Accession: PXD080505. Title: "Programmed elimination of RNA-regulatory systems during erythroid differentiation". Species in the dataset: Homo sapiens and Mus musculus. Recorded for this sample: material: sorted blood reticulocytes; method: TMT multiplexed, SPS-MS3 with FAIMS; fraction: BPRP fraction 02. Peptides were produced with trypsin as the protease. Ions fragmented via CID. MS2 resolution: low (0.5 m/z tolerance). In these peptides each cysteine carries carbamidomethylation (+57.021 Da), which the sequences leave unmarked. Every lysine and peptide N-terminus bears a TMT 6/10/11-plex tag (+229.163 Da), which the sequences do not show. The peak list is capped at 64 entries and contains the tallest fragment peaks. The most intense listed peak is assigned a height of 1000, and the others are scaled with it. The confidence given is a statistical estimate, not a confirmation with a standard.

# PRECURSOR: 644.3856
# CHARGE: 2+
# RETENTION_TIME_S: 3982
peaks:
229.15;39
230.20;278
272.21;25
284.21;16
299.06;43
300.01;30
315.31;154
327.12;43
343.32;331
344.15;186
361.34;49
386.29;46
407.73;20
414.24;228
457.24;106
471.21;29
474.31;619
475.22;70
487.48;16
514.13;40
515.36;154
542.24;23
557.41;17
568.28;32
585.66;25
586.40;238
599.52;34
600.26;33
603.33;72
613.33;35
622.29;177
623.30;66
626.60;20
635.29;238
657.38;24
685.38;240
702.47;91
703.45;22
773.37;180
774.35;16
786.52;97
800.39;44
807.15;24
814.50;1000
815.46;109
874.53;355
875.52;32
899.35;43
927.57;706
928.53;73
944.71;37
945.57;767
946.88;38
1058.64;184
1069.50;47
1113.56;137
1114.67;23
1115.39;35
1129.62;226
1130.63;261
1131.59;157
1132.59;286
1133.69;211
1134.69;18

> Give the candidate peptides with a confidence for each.
LATAVEIWR
Conf.: near certain

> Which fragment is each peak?
315.31 [a1], 343.32 [b1], 361.34 [y2], 386.29 [a2], 414.24 [b2], 457.24 [y3-NH3], 474.31 [y3], 475.22 [y3 iso1], 515.36 [b3], 568.28 [b4-H2O], 586.40 [b4], 603.33 [y4], 635.29 [p-H2O²⁺], 685.38 [b5 or y5-NH3], 702.47 [y5], 703.45 [y5 iso1], 773.37 [y6], 774.35 [y6 iso1], 786.52 [a6], 814.50 [b6], 815.46 [b6 iso1], 874.53 [y7], 875.52 [y7 iso1], 927.57 [b7], 945.57 [y8], 1113.56 [b8], 1114.67 [b8 iso1]

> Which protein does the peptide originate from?
Unconventional myosin-IXb (Myo9b, Q9QY06, Mus musculus), residues 1282 to 1290.

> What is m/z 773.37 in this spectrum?
For m/z 773.37, the assignment is y6: the last 6 residues (AVEIWR), charge 1+.

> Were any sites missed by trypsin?
Missed sites: 0.

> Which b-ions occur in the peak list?
b1, b2, b3, b4, b6, b7 and b8.